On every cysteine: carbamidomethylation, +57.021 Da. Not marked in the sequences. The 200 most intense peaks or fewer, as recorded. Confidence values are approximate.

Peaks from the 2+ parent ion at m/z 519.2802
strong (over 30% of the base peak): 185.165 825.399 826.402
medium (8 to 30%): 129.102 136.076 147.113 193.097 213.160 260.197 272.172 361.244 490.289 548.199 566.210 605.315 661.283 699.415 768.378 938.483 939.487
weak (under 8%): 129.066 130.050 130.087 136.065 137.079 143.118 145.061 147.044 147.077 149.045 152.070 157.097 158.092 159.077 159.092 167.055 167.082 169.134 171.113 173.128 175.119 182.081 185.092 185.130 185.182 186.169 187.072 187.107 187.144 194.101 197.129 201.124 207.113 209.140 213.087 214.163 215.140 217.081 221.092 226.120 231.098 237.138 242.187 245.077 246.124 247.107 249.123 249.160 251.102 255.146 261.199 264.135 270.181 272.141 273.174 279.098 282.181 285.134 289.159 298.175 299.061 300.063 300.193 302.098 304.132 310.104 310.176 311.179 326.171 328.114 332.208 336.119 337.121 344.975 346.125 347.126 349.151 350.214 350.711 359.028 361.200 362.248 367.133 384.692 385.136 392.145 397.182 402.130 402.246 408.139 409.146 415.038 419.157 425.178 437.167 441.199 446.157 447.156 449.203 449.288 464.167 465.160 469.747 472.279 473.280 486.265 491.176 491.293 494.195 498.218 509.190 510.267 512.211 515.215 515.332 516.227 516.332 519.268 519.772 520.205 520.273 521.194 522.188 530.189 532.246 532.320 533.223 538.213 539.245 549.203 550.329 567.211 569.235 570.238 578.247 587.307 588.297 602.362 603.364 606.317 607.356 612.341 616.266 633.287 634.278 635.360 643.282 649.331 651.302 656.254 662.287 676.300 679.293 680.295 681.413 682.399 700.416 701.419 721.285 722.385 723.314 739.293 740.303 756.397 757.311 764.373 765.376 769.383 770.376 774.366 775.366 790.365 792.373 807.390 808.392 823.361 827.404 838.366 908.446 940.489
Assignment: VLGYDETIK
Conf.: firm, 99%
Also possible: none
Modifications: none | Elemental formula: C47H76N10O16 | Calculated mass: 1036.5441 Da | Precursor mass error: +1.7 ppm | Share of listed intensity explained: 65% | Cleavages seen: 8 of 8 | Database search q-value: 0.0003 | Neutral mass: 1036.546 Da | Residues the ladder does not order: none
Assigned peaks: 825.399: y7, 185.165: a2, 826.402: y7 iso1, 938.483: y8, 136.076: Imm-Y, 213.160: b2, 939.487: y8 iso1, 605.315: y5, 361.244: y3, 193.097: int GY-CO, 129.102: y1-H2O, 768.378: y6, 490.289: y4, 147.113: y1, 260.197: y2, 827.404: y7 iso2, 336.119: int GYD, 245.077: int DE, 346.125: int DET, 186.169: a2 iso1, 328.114: int DET-H2O, 807.390: y7-H2O, 465.160: int GYDE, 130.087: y1-NH3, 472.279: y4-H2O, 221.092: int GY, 769.383: y6 iso1, 279.098: int YD, 270.181: b3, 491.293: y4 iso1, 606.317: y5 iso1, 187.144: int TI-CO, 251.102: int YD-CO, 449.203: int LGYD, 215.140: int TI, 171.113: int LG, 213.087: int ET-H2O, 137.079: Imm-Y iso1, 940.489: y8 iso2, 808.392: y7-H2O iso1, 143.118: int LG-CO, 214.163: b2 iso1, 231.098: int ET, 362.248: y3 iso1, 261.199: y2 iso1, 217.081: int DE-CO, 197.129: int TI-H2O, 469.747: y8²⁺, 242.187: a3, 337.121: int GYD iso1, 194.101: int GY-CO iso1, 347.126: int DET iso1, 509.190: int YDET, 473.280: y4-H2O iso1, 408.139: int YDE, 587.307: y5-H2O, 384.692: y6²⁺

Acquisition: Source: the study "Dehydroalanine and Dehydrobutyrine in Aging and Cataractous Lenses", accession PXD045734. Sample: Homo sapiens. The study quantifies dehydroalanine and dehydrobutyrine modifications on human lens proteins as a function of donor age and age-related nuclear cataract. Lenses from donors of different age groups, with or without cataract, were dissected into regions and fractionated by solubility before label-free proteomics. Experimental condition: material: lens fiber cells; extract: urea-insoluble fraction. The enzyme used for digestion was trypsin. The instrument in this experiment was Q Exactive; ions were fragmented by HCD.